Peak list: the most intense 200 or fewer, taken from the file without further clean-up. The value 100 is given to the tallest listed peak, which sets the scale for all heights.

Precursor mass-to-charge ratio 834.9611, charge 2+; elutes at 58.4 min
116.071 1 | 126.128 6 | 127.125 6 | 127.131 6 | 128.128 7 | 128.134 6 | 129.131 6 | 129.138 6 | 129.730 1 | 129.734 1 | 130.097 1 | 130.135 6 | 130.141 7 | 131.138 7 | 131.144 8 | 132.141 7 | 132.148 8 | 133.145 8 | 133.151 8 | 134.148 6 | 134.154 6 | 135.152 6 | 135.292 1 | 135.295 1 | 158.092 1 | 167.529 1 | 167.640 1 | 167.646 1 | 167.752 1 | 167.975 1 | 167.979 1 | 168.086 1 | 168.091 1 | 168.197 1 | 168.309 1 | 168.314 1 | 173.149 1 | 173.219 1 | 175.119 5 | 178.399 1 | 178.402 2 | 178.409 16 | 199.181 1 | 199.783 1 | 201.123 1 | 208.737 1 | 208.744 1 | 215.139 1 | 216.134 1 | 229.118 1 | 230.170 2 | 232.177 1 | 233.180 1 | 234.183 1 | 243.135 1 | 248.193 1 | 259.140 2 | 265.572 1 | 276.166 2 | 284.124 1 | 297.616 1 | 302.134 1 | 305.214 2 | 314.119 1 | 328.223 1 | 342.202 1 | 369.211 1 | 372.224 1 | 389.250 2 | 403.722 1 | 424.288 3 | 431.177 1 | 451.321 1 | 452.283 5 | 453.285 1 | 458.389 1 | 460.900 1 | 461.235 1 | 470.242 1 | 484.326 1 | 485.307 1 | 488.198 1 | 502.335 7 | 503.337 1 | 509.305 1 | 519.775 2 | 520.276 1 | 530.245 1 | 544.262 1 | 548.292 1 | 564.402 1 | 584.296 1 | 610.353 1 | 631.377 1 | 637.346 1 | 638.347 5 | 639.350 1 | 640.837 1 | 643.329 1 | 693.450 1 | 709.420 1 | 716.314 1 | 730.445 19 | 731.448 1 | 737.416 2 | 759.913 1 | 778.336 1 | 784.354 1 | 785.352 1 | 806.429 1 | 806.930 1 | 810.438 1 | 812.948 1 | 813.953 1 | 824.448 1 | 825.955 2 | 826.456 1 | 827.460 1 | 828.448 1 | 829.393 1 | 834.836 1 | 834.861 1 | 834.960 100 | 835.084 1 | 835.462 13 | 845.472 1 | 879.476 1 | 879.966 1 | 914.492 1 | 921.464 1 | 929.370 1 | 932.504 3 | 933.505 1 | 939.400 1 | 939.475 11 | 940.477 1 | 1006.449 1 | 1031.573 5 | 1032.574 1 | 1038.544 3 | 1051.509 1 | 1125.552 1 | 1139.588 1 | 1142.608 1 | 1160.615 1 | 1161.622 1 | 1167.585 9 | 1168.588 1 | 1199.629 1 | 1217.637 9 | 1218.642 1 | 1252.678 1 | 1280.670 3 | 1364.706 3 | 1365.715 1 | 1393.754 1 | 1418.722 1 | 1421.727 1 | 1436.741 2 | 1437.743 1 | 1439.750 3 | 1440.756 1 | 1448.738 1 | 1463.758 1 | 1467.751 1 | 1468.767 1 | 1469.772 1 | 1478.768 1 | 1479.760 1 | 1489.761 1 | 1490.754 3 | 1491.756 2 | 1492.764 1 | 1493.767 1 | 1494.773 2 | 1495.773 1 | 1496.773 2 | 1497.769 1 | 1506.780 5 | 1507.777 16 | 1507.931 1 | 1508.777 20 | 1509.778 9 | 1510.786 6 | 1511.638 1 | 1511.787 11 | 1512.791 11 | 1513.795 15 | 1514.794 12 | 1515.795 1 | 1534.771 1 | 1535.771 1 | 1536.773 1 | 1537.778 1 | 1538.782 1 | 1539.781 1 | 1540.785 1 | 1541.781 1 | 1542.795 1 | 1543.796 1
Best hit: [TMTpro]-FGEVSDVEIITR - high, 99%
Bonds covered: 11 of 11
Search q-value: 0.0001
Source protein: Nucleolar protein 8 (NOL8, Q76FK4)
Residues: 31-42
Measured neutral mass: 1667.908 Da
Residues the ladder does not order: none
Peak identities:
reporter	126.128
reporter	127.125
reporter	127.131
reporter	128.128
reporter	128.134
reporter	129.131
reporter	129.138
reporter	130.135
reporter	130.141
reporter	131.138
reporter	131.144
reporter	132.141
reporter	132.148
reporter	133.145
reporter	133.151
reporter	134.148
reporter	134.154
reporter	135.152
y1-NH3	158.092
y1	175.119
internal EV-CO	201.123
internal IT	215.139
internal EV	229.118
internal EI	243.135
y2-NH3	259.140
y2	276.166
internal VSD-H2O	284.124
internal VSD	302.134
cleaved tag	305.214
internal IIT	328.223
internal VEI	342.202
y3-NH3	372.224
y3	389.250
a1	424.288
internal EVSD	431.177
b1	452.283
b1 M+1	453.285
y4-H2O	484.326
y4-NH3	485.307
y4	502.335
y4 M+1	503.337
b2	509.305
a3	610.353
y5	631.377
b3	638.347
b3 M+1	639.350
a4	709.420
y6	730.445
y6 M+1	731.448
b4	737.416
b5-H2O	806.429
b5	824.448
parent-H2O(2+)	825.955
parent-H2O(2+) M+1	826.456
y7-H2O	827.460
y7-NH3	828.448
parent(2+)	834.960
parent(2+) M+1	835.462
y7	845.472
y8-H2O	914.492
b6-H2O	921.464
y8	932.504
y8 M+1	933.505
b6	939.475
b6 M+1	940.477
y9	1031.573
y9 M+1	1032.574
b7	1038.544
a8	1139.588
y10-H2O	1142.608
y10	1160.615
y10 M+1	1161.622
b8	1167.585
b8 M+1	1168.588
y11-H2O	1199.629
y11	1217.637
y11 M+1	1218.642
a9	1252.678
b9	1280.670
b10	1393.754

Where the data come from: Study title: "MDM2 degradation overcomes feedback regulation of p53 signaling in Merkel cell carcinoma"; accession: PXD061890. Source species: Homo sapiens. The protease here was trypsin. Fragmentation was carried out by HCD, with Orbitrap Fusion Lumos as the instrument.